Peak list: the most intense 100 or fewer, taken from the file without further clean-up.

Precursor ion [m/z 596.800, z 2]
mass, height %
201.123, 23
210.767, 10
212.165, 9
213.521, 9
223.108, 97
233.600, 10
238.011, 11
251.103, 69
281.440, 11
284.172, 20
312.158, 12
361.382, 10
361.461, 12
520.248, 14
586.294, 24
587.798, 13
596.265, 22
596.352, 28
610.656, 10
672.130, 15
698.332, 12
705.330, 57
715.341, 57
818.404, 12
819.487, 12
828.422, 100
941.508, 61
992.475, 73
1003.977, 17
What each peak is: 992.48: y10, 705.33: y7, 201.12: b2, 520.25: y5, 587.80: p-18^2, 818.40: y8
Suggested sequence: SISSLNAGNSSR
ID confidence: fairly high
Mods: none; Elemental formula: C46H81N17O20; Monoisotopic mass: 1191.5844 Da; Share of listed intensity explained: 23%; Cleavages seen: 4 of 11; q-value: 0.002; Species: Saccharomyces cerevisiae; Precursor neutral mass: 1191.585 Da; Stretches of unproven order: S1-I2, N6-A7, G8-R12

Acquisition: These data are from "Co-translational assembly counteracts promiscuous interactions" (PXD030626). The analysed material came from Saccharomyces cerevisiae. Sample details: material: affinity pull-down eluate. The protease used was trypsin. The spectra were recorded on Orbitrap Fusion Lumos. Note that fragments of known charge are reported as if singly charged.